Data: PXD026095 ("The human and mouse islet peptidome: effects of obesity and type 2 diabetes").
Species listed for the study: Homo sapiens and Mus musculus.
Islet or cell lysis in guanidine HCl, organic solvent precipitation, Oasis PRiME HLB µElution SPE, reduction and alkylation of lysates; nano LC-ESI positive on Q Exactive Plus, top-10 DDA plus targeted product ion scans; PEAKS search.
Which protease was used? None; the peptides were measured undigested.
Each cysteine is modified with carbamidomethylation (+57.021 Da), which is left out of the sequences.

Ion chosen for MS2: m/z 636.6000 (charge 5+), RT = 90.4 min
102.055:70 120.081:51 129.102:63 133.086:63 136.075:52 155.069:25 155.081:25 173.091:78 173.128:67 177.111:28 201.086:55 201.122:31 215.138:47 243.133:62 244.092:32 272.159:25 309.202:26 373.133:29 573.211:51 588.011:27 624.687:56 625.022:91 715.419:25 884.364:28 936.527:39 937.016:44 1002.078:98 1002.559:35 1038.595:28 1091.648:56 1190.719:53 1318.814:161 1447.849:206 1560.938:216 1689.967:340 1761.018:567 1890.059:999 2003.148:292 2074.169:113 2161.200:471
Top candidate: no confident match